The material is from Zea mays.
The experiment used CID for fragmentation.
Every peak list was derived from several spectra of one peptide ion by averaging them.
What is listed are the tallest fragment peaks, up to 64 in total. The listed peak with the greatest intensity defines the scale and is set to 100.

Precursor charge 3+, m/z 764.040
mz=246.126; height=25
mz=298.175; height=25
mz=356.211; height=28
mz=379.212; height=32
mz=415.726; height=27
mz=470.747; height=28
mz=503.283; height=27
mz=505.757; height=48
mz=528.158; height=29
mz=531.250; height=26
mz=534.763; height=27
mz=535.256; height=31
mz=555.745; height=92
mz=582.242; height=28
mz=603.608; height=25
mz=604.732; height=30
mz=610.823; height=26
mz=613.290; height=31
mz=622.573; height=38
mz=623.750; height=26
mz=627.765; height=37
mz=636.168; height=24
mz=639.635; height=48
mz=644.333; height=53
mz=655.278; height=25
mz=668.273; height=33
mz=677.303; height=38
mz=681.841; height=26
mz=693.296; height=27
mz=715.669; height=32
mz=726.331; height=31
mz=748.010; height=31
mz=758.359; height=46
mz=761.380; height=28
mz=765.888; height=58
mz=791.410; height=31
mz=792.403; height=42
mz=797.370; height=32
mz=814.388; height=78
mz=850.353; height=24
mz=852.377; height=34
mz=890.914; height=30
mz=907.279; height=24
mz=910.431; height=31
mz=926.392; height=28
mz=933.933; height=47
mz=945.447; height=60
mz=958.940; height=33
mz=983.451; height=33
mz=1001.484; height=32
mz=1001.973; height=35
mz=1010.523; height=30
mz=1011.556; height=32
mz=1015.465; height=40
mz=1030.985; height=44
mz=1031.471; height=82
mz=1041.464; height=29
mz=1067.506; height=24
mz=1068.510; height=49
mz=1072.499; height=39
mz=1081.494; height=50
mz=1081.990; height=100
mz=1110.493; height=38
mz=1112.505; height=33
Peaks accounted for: 356.21 (internal IEL) | 503.28 (internal IELF) | 531.25 (b(4)) | 555.75 (y(9) 2+) | 644.33 (b(5)) | 668.27 (y(5)) | 681.84 (b(11)-H2O 2+) | 758.36 (prec-NH3 3+) | 791.41 (b(6)) | 910.43 (y(7)) | 933.93 (b(15) 2+) | 1001.48 (y(16) 2+) | 1001.97 (y(16) 2+ M+1) | 1015.47 (b(16) 2+) | 1067.51 (b(8)) | 1072.50 (b(17) 2+) | 1081.49 (y(17) 2+) | 1081.99 (y(17) 2+ M+1) | 1110.49 (y(9))
Likeliest peptide: KC(+57.02)IELFFEIAENKEDYNK 99%
Chemical formula: C103H156N24O33S
Calculated monoisotopic mass: 2289.0987 Da
Intensity explained: 34%
Residues the ladder does not order: I3-E4, F7-E8, A10-E11, N12-K13, E14-D15